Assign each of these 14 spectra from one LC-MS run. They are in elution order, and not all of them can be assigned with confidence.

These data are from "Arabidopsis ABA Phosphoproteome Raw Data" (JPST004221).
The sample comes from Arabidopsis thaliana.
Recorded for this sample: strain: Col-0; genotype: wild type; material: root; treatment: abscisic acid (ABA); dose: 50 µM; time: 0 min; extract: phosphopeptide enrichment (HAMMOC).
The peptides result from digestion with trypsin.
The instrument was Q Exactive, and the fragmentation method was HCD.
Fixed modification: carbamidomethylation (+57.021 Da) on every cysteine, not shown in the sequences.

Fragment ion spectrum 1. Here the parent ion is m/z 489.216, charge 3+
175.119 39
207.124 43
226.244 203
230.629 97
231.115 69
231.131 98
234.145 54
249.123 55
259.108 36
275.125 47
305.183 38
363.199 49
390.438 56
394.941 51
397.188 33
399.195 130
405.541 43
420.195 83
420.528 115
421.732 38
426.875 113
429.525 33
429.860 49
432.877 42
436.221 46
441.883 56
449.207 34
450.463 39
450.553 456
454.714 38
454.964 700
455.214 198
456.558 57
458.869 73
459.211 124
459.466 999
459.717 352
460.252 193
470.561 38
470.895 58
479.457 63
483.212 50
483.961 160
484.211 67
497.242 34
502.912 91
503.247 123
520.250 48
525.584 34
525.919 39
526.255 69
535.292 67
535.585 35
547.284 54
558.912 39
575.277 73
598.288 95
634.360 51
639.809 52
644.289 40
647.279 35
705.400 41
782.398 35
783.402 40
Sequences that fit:
1. ATS[+79.9663]M[+15.9949]HHAVVMASK: 90%
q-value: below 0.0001 | Measured neutral mass: 1464.626 Da
Matched peaks: [(234.145, "y2"), (305.183, "y3"), (421.732, "y8(2+)"), (436.221, "y4"), (456.558, "prec-H3PO4(3+)"), (483.212, "prec-H2O(3+)"), (535.292, "y5"), (598.288, "y11-H3PO4(2+)"), (634.360, "y6"), (647.279, "y11(2+)"), (705.400, "y7")]

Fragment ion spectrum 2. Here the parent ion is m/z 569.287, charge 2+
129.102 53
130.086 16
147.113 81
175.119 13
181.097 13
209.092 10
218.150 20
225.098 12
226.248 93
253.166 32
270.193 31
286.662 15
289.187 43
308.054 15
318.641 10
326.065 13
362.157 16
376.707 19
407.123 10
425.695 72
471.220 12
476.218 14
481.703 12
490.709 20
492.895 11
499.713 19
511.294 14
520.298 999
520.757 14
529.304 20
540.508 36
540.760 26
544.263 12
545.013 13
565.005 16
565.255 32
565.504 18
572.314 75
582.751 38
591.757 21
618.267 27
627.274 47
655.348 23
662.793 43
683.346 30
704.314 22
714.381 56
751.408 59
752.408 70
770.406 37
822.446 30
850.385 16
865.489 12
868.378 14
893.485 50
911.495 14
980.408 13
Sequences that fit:
1. LRPTVS[+79.9663]DAAK: 90%
2. LRPT[+79.9663]VSDAAK: 10%
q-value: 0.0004 | Measured neutral mass: 1136.559 Da
Matched peaks for the first candidate: [(129.102, "y1-H2O"), (130.086, "y1-NH3"), (147.113, "y1"), (218.150, "y2"), (253.166, "b2-NH3"), (270.193, "b2"), (289.187, "y3"), (520.298, "prec-H3PO4(2+)"), (751.408, "b7-H3PO4"), (770.406, "y8-H3PO4"), (822.446, "b8-H3PO4"), (868.378, "y8"), (893.485, "b9-H3PO4")]

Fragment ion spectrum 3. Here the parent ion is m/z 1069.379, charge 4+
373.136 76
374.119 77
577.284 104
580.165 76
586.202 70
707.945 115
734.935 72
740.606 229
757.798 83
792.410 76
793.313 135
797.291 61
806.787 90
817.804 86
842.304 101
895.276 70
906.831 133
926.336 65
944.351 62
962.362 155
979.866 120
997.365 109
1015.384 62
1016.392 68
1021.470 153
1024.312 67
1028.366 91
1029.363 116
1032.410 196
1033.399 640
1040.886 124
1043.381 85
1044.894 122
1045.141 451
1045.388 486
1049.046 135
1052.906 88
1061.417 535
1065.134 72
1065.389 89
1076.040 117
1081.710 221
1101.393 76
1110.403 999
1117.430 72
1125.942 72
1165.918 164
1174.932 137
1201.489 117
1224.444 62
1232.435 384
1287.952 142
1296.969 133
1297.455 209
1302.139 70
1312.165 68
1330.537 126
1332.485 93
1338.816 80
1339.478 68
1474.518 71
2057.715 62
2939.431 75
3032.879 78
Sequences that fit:
1. NEEEESKDAPAES[+79.9663]DAEDEPEDDEGGDDSDS[+79.9663]ESKAEETK: 55%
2. NEEEESKDAPAES[+79.9663]DAEDEPEDDEGGDDS[+79.9663]DSESKAEETK: 30%
Measured neutral mass: 4273.487 Da
Matched peaks for the first candidate: [(373.136, "b3"), (374.119, "EDE internal"), (577.284, "y5"), (580.165, "PAES[+79.9663]D internal"), (586.202, "PEDDE internal"), (740.606, "y20(3+)"), (792.410, "y7"), (797.291, "b14-H2O(2+)"), (817.804, "y15(2+)"), (944.351, "b8-NH3"), (997.365, "y18(2+)"), (1015.384, "b9-NH3"), (1016.392, "b9-NH3 iso1"), (1028.366, "b18(2+)"), (1032.410, "b9"), (1044.894, "prec-H3PO4(4+)"), (1045.141, "prec-H3PO4(4+) iso1"), (1045.388, "prec-H3PO4(4+) iso2"), (1061.417, "y20-H3PO4(2+)"), (1065.134, "prec-NH3(4+)"), (1065.389, "prec-NH3(4+) iso1"), (1081.710, "y29(3+)"), (1101.393, "y20-H2O(2+)"), (1110.403, "y20(2+)"), (1125.942, "y21-H3PO4(2+)"), (1165.918, "y21-H2O(2+)"), (1174.932, "y21(2+)"), (1232.435, "y22(2+)"), (1287.952, "y23-H2O(2+)"), (1296.969, "y23(2+)"), (1332.485, "y24(2+)")]

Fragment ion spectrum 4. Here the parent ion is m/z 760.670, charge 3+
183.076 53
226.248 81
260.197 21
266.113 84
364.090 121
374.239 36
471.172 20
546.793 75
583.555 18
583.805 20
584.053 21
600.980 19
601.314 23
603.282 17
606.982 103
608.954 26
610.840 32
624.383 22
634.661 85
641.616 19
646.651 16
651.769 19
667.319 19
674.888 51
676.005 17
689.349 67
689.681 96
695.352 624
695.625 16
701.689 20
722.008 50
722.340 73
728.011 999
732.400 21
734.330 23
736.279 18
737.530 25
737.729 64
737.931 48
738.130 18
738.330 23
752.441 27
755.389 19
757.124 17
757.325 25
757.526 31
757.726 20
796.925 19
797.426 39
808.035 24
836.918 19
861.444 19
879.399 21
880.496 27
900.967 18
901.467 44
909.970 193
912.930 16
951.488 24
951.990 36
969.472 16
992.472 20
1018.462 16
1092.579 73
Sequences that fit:
1. [+42.0106]-S[+79.9663]AT[+79.9663]PEEDKKPDQGAHINLK: 99%
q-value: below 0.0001 | Measured neutral mass: 2278.988 Da
Matched peaks: [(183.076, "b2-H3PO4"), (260.197, "y2"), (364.090, "b3-H3PO4"), (374.239, "y3"), (471.172, "PEED internal"), (546.793, "y10(2+)"), (606.982, "y16(3+)"), (610.840, "y11(2+)"), (624.383, "y5"), (651.769, "b11-H3PO4(2+)"), (667.319, "y17(3+)"), (674.888, "y12(2+)"), (728.011, "prec-H3PO4(3+)"), (732.400, "y13(2+)"), (752.441, "y7"), (796.925, "y14(2+)"), (861.444, "y15(2+)"), (880.496, "y8"), (900.967, "y16-H2O(2+)"), (909.970, "y16(2+)"), (951.488, "y17-H3PO4(2+)"), (951.990, "y17-H3PO4(2+) iso1"), (1018.462, "b18-H3PO4(2+)"), (1092.579, "y10")]

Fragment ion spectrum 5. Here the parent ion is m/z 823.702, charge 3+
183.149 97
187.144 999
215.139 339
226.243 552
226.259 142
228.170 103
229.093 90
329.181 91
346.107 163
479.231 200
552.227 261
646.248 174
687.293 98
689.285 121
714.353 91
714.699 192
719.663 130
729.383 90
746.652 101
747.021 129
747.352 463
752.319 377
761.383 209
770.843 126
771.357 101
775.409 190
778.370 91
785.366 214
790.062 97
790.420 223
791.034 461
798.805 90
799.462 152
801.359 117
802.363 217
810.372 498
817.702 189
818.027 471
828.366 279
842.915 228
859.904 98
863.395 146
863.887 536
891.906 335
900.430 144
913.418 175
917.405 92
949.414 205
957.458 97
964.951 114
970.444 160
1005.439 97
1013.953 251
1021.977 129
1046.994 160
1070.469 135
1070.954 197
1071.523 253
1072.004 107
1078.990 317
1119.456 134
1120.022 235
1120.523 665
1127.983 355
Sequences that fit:
1. TLNNEDYPLERS[+79.9663]PSHVTNM[+15.9949]R: 90%
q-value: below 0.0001 | Measured neutral mass: 2468.084 Da
Matched peaks: [(187.144, "a2"), (215.139, "b2"), (229.093, "NN internal"), (329.181, "b3"), (479.231, "y8(2+)"), (687.293, "b6"), (752.319, "y18(3+)"), (761.383, "y13-H3PO4(2+)"), (778.370, "y13-CH4SO(2+)"), (791.034, "prec-H3PO4(3+)"), (801.359, "y13-H2O(2+)"), (802.363, "prec-CH4SO(3+)"), (810.372, "y13(2+)"), (817.702, "prec-H2O(3+)"), (818.027, "prec-NH3(3+)"), (842.915, "y14-H3PO4(2+)"), (859.904, "y14-CH4SO(2+)"), (891.906, "y14(2+)"), (900.430, "y15-H3PO4(2+)"), (917.405, "b15(2+)"), (949.414, "y15(2+)"), (957.458, "y8"), (964.951, "y16-H3PO4(2+)"), (1005.439, "y16-NH3(2+)"), (1013.953, "y16(2+)"), (1021.977, "y17-H3PO4(2+)"), (1070.954, "y17(2+)"), (1078.990, "y18-H3PO4(2+)"), (1119.456, "y18-NH3(2+)"), (1127.983, "y18(2+)")]

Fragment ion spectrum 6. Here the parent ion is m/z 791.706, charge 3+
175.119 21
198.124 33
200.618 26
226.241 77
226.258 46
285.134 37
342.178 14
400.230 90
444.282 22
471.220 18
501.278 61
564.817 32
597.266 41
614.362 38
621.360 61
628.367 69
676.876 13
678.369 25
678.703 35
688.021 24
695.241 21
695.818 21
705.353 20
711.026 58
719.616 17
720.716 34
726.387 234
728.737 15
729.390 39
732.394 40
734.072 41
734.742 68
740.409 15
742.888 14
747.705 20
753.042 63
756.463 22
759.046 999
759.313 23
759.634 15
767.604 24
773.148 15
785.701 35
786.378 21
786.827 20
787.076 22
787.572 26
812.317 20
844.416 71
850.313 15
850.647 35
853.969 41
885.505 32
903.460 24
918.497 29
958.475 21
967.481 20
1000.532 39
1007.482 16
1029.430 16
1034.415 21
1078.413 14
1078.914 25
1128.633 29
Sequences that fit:
1. S[+79.9663]GSKEGS[+79.9663]PLEIKDEKPSPSLK: 70%
2. SGS[+79.9663]KEGS[+79.9663]PLEIKDEKPSPSLK: 30%
Measured neutral mass: 2372.096 Da
Matched peaks for the first candidate: [(342.178, "b4-H3PO4"), (444.282, "y4"), (471.220, "b5-H3PO4"), (564.817, "y10(2+)"), (621.360, "y11(2+)"), (628.367, "y6"), (676.876, "y12-H2O(2+)"), (688.021, "y18(3+)"), (695.241, "b7-H3PO4"), (695.818, "b13-H3PO4(2+)"), (756.463, "y7"), (759.046, "prec-H3PO4(3+)"), (785.701, "prec-H2O(3+)"), (853.969, "y16-H3PO4(2+)"), (885.505, "y8"), (918.497, "y17-H3PO4(2+)"), (958.475, "y17-H2O(2+)"), (967.481, "y17(2+)"), (1000.532, "y9"), (1034.415, "b10-H3PO4"), (1128.633, "y10")]

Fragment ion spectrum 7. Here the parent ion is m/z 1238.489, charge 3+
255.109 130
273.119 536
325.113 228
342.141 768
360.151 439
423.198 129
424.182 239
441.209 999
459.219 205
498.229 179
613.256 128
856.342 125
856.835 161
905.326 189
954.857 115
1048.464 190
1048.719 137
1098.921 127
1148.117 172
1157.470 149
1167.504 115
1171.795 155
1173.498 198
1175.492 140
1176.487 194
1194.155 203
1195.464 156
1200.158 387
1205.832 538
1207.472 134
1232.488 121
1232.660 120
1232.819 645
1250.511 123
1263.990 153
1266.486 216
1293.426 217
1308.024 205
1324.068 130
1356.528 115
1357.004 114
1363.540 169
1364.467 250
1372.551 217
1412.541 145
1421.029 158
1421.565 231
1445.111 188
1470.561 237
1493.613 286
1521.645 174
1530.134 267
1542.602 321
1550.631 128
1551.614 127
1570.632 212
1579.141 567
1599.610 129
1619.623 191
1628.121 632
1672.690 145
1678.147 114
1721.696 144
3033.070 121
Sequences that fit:
1. SNASVGNGSVEDANTDASEVSKDDAGPAS[+79.9663]EEEKS[+79.9663]EA: 90%
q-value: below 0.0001 | Measured neutral mass: 3712.445 Da
Matched peaks: [(255.109, "b3-H2O"), (273.119, "b3"), (342.141, "b4-H2O"), (360.151, "b4"), (441.209, "b5-H2O"), (459.219, "b5"), (498.229, "b6-H2O"), (613.256, "b7-NH3"), (856.342, "y16-H3PO4(2+)"), (905.326, "y16(2+)"), (954.857, "y17(2+)"), (1157.470, "y22-H3PO4(2+)"), (1175.492, "b24(2+)"), (1205.832, "prec-H3PO4(3+)"), (1232.488, "prec-H2O(3+)"), (1232.819, "prec-NH3(3+)"), (1266.486, "y12-H3PO4"), (1293.426, "y11"), (1364.467, "y12"), (1421.029, "y26(2+)"), (1421.565, "y27-H3PO4(2+)"), (1470.561, "y27(2+)"), (1493.613, "y29-H3PO4(2+)"), (1542.602, "y29(2+)"), (1550.631, "y30-H3PO4(2+)"), (1579.141, "y31-H3PO4(2+)"), (1599.610, "y30(2+)"), (1628.121, "y31(2+)")]

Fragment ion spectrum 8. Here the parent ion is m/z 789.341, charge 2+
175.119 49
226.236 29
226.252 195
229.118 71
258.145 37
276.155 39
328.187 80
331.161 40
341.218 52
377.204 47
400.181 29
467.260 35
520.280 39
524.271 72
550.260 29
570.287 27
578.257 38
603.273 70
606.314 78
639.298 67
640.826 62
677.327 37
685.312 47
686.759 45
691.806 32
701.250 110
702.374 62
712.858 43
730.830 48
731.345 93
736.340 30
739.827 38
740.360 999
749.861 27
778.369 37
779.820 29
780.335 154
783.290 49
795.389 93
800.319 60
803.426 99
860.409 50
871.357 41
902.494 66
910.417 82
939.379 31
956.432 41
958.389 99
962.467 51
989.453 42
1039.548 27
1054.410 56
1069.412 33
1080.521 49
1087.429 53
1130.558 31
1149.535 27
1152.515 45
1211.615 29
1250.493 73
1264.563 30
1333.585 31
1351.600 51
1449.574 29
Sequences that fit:
1. LDVYESAVGDSNT[+79.9663]K: 55%
2. LDVYESAVGDS[+79.9663]NTK: 45%
Measured neutral mass: 1576.667 Da
Matched peaks for the first candidate: [(229.118, "b2"), (258.145, "SAV internal"), (328.187, "b3"), (603.273, "y6-H3PO4"), (701.250, "y6"), (778.369, "b7"), (780.335, "prec-H2O(2+)"), (783.290, "y7-NH3"), (800.319, "y7"), (860.409, "y9-H3PO4"), (871.357, "y8"), (958.389, "y9"), (989.453, "y10-H3PO4"), (1069.412, "y10-H2O"), (1087.429, "y10"), (1152.515, "y11-H3PO4"), (1250.493, "y11"), (1333.585, "b13-H3PO4")]

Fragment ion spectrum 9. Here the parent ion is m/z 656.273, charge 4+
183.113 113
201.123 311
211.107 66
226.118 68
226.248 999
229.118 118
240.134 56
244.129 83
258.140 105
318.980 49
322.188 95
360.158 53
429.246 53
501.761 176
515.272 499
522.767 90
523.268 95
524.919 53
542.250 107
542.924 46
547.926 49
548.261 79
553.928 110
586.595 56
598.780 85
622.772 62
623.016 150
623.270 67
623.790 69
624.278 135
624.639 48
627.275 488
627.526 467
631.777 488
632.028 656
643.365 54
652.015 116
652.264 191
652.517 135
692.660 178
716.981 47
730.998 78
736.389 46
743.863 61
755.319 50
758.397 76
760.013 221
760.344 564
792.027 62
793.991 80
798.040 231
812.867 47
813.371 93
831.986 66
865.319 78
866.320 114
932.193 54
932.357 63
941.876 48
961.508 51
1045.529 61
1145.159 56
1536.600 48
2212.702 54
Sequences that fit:
1. KDDFEDDS[+79.9663]SEKDEPFDKPWGR: 50%
2. KDDFEDDSS[+79.9663]EKDEPFDKPWGR: 40%
Measured neutral mass: 2621.063 Da
Matched peaks for the first candidate: [(226.118, "b2-H2O"), (244.129, "b2"), (258.140, "y4(2+)"), (322.188, "y5(2+)"), (360.158, "PFD internal"), (501.761, "y8(2+)"), (515.272, "y4"), (586.595, "y14(3+)"), (623.790, "y10(2+)"), (631.777, "prec-H3PO4(4+)"), (632.028, "prec-H3PO4(4+) iso1"), (643.365, "y5"), (652.015, "prec-NH3(4+)"), (652.264, "prec-NH3(4+) iso1"), (652.517, "prec-NH3(4+) iso2"), (743.863, "y12-NH3(2+)"), (755.319, "y18(3+)"), (758.397, "y6"), (831.986, "y20(3+)"), (865.319, "b7")]

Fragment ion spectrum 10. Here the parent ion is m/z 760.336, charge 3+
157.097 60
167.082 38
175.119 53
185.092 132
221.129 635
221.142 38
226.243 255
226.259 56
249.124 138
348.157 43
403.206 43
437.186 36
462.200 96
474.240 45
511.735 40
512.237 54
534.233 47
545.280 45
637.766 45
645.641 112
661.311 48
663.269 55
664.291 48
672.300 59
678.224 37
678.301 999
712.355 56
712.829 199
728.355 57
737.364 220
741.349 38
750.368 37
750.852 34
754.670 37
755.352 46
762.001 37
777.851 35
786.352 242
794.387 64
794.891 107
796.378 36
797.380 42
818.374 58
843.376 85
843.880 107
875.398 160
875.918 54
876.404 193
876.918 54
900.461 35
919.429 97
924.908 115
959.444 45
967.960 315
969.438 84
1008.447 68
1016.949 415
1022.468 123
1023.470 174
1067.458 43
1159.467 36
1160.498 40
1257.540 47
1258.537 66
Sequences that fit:
1. VRS[+79.9663]PYLSDCVFGGTDAANNR: 75%
2. VRSPYLS[+79.9663]DCVFGGTDAANNR: 5%
3. VRSPY[+79.9663]LSDCVFGGTDAANNR: 5%
Measured neutral mass: 2277.986 Da
Matched peaks for the first candidate: [(175.119, "y1"), (403.206, "y3"), (474.240, "y4"), (511.735, "y10(2+)"), (545.280, "y5"), (754.670, "prec-NH3(3+)"), (796.378, "b6"), (818.374, "y8"), (875.398, "y9"), (900.461, "b8-H3PO4"), (1022.468, "y10"), (1257.540, "b10"), (1258.537, "b10 iso1")]

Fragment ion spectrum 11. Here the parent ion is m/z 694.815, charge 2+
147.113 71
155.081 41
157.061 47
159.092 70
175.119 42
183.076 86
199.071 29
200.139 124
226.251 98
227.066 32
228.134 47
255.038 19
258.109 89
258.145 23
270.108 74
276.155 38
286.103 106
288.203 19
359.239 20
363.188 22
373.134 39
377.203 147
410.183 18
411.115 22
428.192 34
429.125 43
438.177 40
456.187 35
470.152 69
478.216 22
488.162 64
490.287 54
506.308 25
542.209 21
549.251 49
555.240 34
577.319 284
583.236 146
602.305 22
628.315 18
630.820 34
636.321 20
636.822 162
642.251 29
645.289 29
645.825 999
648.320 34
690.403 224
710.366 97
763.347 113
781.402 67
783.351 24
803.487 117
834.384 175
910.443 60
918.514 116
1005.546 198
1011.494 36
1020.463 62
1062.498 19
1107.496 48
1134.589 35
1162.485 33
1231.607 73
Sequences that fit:
1. SS[+79.9663]ESDLLSITEK: 70%
2. S[+79.9663]SESDLLSITEK: 30%
Measured neutral mass: 1387.615 Da
Matched peaks for the first candidate: [(147.113, "y1"), (157.061, "b2-H3PO4"), (255.038, "b2"), (258.145, "y2-H2O"), (276.155, "y2"), (286.103, "b3-H3PO4"), (373.134, "b4-H3PO4"), (377.203, "y3"), (488.162, "b5-H3PO4"), (490.287, "y4"), (577.319, "y5"), (602.305, "y11-H3PO4(2+)"), (645.825, "prec-H3PO4(2+)"), (690.403, "y6"), (803.487, "y7"), (918.514, "y8"), (1005.546, "y9"), (1134.589, "y10")]

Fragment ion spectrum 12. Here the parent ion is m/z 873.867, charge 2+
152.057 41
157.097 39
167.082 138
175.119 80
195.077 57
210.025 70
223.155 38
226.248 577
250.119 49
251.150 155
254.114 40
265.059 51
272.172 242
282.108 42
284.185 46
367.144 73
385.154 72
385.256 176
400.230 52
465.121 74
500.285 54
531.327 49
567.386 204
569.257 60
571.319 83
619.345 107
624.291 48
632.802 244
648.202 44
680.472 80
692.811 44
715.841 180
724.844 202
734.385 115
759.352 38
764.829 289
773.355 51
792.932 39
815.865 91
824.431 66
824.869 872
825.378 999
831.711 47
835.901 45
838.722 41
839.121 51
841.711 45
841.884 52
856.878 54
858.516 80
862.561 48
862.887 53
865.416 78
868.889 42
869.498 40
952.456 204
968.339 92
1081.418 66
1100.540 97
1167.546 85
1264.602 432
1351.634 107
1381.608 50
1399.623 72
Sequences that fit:
1. MS[+79.9663]PSPSQSMYADIPR: 70%
2. MSPS[+79.9663]PSQSMYADIPR: 25%
Measured neutral mass: 1745.719 Da
Matched peaks for the first candidate: [(175.119, "y1"), (265.059, "S[+79.9663]P internal"), (272.172, "y2"), (385.154, "b4-H3PO4"), (385.256, "y3"), (465.121, "b4-H2O"), (500.285, "y4"), (571.319, "y5"), (624.291, "y11-NH3(2+)"), (632.802, "y11(2+)"), (715.841, "y13-H2O(2+)"), (724.844, "y13(2+)"), (734.385, "y6"), (759.352, "y14-H3PO4(2+)"), (824.869, "prec-H3PO4(2+)"), (865.416, "y7"), (952.456, "y8"), (1167.546, "y10"), (1264.602, "y11"), (1351.634, "y12")]

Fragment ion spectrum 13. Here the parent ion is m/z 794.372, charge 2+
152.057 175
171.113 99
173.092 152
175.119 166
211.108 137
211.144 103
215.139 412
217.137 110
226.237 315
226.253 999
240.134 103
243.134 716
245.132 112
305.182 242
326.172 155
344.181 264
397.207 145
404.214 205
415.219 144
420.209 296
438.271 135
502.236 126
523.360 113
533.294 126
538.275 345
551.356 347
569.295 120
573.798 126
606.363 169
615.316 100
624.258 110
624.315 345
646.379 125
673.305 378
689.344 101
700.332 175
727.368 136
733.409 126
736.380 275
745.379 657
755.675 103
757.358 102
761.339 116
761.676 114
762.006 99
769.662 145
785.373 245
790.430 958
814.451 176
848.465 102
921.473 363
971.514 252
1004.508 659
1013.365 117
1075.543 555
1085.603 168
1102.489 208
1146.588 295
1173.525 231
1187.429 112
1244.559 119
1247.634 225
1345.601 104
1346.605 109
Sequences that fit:
1. LETAAT[+79.9663]MGSLLDGTK: 99%
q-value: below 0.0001 | Measured neutral mass: 1586.729 Da
Matched peaks: [(173.092, "TA internal"), (215.139, "a2"), (243.134, "b2"), (305.182, "y3"), (326.172, "b3-H2O"), (344.181, "b3"), (397.207, "b4-H2O"), (415.219, "b4"), (420.209, "y4"), (533.294, "y5"), (538.275, "y11-H3PO4(2+)"), (569.295, "b6-H3PO4"), (573.798, "y12-H3PO4(2+)"), (624.315, "y13-H3PO4(2+)"), (646.379, "y6"), (673.305, "y13(2+)"), (700.332, "b7-H3PO4"), (733.409, "y7"), (745.379, "prec-H3PO4(2+)"), (757.358, "b8-H3PO4"), (790.430, "y8"), (921.473, "y9"), (1004.508, "y10-H3PO4"), (1075.543, "y11-H3PO4"), (1102.489, "y10"), (1146.588, "y12-H3PO4"), (1173.525, "y11"), (1244.559, "y12"), (1247.634, "y13-H3PO4"), (1345.601, "y13"), (1346.605, "y13 iso1")]

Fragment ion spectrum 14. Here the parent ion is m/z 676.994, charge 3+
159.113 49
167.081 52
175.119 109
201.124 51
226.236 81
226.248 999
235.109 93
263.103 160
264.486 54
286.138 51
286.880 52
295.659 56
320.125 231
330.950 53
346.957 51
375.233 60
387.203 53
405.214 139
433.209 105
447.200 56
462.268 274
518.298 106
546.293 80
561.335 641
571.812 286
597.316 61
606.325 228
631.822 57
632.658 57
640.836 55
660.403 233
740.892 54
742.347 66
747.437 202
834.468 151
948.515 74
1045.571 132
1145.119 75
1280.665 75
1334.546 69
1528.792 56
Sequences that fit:
1. FDGLLSSS[+79.9663]PPNSSVVSSLR: 95%
Measured neutral mass: 2027.960 Da
Matched peaks: [(175.119, "y1"), (201.124, "LS internal"), (235.109, "a2"), (263.103, "b2"), (286.138, "DGL internal"), (320.125, "b3"), (375.233, "y3"), (405.214, "a4"), (433.209, "b4"), (462.268, "y4"), (518.298, "a5"), (546.293, "b5"), (561.335, "y5"), (571.812, "y11(2+)"), (606.325, "y12-H3PO4(2+)"), (660.403, "y6"), (742.347, "y14(2+)"), (747.437, "y7"), (834.468, "y8"), (948.515, "y9"), (1045.571, "y10")]